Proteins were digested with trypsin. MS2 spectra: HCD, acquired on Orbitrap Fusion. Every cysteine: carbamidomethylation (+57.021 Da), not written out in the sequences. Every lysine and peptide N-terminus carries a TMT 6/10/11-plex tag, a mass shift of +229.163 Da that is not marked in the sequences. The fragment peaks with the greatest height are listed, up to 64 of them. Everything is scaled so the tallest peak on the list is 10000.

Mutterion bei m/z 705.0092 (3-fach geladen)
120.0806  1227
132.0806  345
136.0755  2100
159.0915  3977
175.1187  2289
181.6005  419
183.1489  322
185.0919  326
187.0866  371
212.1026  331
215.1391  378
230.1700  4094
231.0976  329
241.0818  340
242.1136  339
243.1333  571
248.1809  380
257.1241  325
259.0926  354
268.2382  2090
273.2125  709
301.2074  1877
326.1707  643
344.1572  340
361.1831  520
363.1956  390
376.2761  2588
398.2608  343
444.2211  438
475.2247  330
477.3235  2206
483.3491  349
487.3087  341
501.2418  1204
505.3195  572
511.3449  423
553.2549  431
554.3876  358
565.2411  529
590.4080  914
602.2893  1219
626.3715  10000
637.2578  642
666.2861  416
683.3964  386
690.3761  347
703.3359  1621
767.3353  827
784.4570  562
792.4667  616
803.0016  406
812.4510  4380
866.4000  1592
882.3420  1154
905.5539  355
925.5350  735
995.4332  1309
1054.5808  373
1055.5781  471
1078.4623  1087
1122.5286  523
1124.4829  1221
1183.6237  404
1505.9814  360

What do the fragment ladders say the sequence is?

The precursor m/z of 705.0092 at charge 3+ translates to a neutral mass of 2112.006 Da.

Start at 19.018 (water plus a proton) and follow the y series from the C-terminus:
y1 175.1187: +156.1009 = R
y(n) 361.1831: +186.0644 = a gap, perhaps W, or A + D, or E + G
y(n) 565.2411: +204.0580 = a gap, perhaps G + M(+15.99)
y(n) 666.2861: +101.0450 = T
y(n) 767.3353: +101.0492 = T
The whole peptide (MH+) lies 1345.68 above the last y ion, matching an unresolved gap

b ions, from the N-terminus, starting at a proton (1.007):
b1 301.2074: +300.2001 = A with the terminal +229.16
b2 398.2608: +97.0534 = P
b3 511.3449: +113.0841 = L/I
b4 626.3715: +115.0266 = D
b5 812.4510: +186.0795 = W
b6 925.5350: +113.0840 = L/I
b7 1054.5808: +129.0458 = E
b8 1183.6237: +129.0429 = E

The complement of y 767.3353 lies 163.06 from b 1183.6237: Y

What the steps support is APLDWLEEYTT{204.0580}{186.0644}R; they leave the rest open. L = Leu or Ile.

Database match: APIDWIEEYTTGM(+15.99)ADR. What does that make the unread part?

204.0580: GM(+15.99), 204.057 by calculation
186.0644: AD, 186.064 by calculation
Calculated mass 2112.004 Da; observed 2112.006 Da.

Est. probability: 0.99
Ions assigned: immonium Y = 136.0755 | immonium W = 159.0915 | y1 = 175.1187 | internal IE-28 = 215.1391 | cleaved tag = 230.1700 | internal EE-28 = 231.0976 | internal EE-18 = 241.0818 | internal IE = 243.1333 | internal EE = 259.0926 | a1 = 273.2125 | b1 = 301.2074 | internal PID = 326.1707 | y3-17 = 344.1572 | y3 = 361.1831 | b2 = 398.2608 | y4-64 = 444.2211 | a3 = 483.3491 | y5-64 = 501.2418 | b3 = 511.3449 | y5 = 565.2411 | y6-64 = 602.2893 | b4 = 626.3715 | y6 = 666.2861 | y7-64 = 703.3359 | y7 = 767.3353 | a5 = 784.4570 | b5 = 812.4510 | y8-64 = 866.4000 | b6 = 925.5350 | b7 = 1054.5808 | b7 M+1 = 1055.5781 | y10-64 = 1124.4829 | b8 = 1183.6237